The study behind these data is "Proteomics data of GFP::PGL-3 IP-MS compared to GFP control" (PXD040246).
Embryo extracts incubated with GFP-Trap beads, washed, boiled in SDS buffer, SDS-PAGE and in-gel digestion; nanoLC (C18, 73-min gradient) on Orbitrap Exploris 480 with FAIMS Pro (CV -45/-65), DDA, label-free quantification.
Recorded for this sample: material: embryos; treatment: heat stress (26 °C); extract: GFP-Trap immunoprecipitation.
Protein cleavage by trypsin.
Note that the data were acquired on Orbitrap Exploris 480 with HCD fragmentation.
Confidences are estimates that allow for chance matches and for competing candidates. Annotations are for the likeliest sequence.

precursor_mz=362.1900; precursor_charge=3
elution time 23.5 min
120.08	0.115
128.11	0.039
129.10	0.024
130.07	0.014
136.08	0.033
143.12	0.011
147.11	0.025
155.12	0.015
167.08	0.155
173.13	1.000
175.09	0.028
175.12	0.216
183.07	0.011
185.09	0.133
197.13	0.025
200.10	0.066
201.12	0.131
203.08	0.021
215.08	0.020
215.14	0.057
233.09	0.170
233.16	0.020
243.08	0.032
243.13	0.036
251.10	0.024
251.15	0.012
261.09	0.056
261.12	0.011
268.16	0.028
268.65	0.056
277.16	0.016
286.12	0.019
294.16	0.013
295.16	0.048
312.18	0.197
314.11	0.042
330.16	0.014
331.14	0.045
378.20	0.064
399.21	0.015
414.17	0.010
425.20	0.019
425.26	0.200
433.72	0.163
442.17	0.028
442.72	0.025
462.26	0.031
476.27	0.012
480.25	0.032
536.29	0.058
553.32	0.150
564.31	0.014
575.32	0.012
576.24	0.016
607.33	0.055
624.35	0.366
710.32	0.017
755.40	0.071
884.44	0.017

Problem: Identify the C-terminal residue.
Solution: Arginine, i.e. R.

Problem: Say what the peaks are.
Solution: 173.13 [a2]; 175.09 [int. MA-28]; 175.12 [y1]; 200.10 [int. AQ]; 201.12 [b2]; 203.08 [int. MA]; 215.14 [int. LE-28]; 233.09 [int. EM-28]; 243.08 [int. EM-18]; 243.13 [int. LE]; 251.15 [int. LH]; 261.09 [int. EM]; 268.65 [y4-17(2+)]; 277.16 [y4(2+)]; 294.16 [y2-18]; 312.18 [y2]; 330.16 [b3]; 331.14 [int. MAQ]; 378.20 [y6(2+)]; 425.26 [y3]; 433.72 [y7-18(2+)]; 442.72 [y7(2+)]; 536.29 [y4-17]; 553.32 [y4]; 607.33 [y5-17]; 624.35 [y5]; 755.40 [y6]; 884.44 [y7]

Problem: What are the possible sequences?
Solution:
  SLEMAQLHR: 0.99

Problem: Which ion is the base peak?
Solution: m/z 173.13: a2, the first 2 residues (SL), charge 1+, minus CO.

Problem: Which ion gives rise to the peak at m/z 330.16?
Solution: m/z 330.16, ion b3, the first 3 residues (SLE), charge 1+.

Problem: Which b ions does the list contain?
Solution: b2 and b3.